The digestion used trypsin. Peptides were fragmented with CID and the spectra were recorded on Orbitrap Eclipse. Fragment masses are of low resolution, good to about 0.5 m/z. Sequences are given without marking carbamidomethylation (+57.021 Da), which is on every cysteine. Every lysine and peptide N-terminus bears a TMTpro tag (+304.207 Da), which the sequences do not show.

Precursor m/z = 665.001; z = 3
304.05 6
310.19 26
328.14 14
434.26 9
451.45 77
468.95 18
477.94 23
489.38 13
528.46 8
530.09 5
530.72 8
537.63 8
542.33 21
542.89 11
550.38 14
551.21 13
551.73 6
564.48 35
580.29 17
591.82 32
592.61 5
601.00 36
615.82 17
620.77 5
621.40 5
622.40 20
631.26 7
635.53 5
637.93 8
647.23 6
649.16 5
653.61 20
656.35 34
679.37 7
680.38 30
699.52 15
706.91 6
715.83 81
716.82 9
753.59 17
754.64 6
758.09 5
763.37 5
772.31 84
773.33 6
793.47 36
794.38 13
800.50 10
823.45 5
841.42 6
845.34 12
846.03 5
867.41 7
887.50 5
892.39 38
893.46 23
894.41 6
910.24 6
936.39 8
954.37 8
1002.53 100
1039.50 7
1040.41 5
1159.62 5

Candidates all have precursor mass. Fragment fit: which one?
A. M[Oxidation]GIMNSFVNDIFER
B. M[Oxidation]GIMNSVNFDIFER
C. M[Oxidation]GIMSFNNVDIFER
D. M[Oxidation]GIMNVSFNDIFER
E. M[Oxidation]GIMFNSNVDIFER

Candidate A, M[Oxidation]GIMNSFVNDIFER. b and y ions with a match: 12 for A, 10 for B, 8 for C, 9 for D and 8 for E.

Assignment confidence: good, 90%
Lower-ranked matches: MGIM[Oxidation]NSFVNDIFER - speculative, 5%
Assigned peaks under the best match:
- y3 +FER, 451.45
- y4 +I, 564.48
- y5 +D, 679.37
- y6 +N, 793.47
- y7 +V, 892.39
- y8 +F, 1039.50
- b3 +M[Oxidation]GI, 622.40
- b4 +M, 753.59
- b5 +N, 867.41
- b6^2 +S, 477.94
- b8^2 +FV, 601.00
- b10^2 +ND, 715.83
- b11^2 +I, 772.31
- b12^2 +F, 845.34
- b13^2 +E, 910.24
- b7-H2O^2, 542.33
- b8-H2O^2, 591.82
- y3-NH3 or b5^2, 434.26
- b4 iso1, 754.64
- y6 iso1, 794.38
- y7 iso1, 893.46
- y8 iso1, 1040.41